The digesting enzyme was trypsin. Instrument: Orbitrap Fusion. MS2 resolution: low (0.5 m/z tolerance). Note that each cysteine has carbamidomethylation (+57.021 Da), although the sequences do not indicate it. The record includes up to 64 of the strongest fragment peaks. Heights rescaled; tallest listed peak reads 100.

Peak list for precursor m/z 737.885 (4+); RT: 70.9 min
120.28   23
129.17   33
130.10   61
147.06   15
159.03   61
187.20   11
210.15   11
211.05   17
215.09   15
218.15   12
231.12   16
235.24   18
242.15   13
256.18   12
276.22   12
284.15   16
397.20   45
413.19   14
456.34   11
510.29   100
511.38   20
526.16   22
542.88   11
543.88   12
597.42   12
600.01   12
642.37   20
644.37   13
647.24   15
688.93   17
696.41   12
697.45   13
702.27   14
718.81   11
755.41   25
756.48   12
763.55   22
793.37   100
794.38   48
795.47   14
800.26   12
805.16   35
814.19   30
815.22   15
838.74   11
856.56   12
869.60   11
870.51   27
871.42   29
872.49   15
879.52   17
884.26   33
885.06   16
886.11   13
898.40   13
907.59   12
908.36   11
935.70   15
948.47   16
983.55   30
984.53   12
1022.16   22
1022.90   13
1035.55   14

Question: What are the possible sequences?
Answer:
- RLWWLDLKSGAQATWTELPWPHEK	99%

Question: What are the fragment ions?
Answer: a1 or y1-H2O 129.17 | y1-NH3 130.10 | y1 147.06 | imm(W) 159.03 | a2 242.15 | y2 276.22 | y6²⁺ 397.20 | y3 413.19 | b3 456.34 | y4 510.29 | y4 isotope 511.38 | b9²⁺ 600.01 | b4 642.37 | y5 696.41 | b5 755.41 | b5 isotope 756.48 | b13²⁺ 763.55 | y6 793.37 | y6 isotope 794.38 | b14-H2O²⁺ 805.16 | b14²⁺ 814.19 | b6 870.51 | b16-H2O²⁺ 948.47 | b7 or y17²⁺ 983.55 | b17²⁺ 1022.16 | y8 1035.55

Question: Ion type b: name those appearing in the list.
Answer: b3, b4, b5, b6, b9, b13, b14 and b17.

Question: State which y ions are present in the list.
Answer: y1, y2, y3, y4, y5, y6 and y8.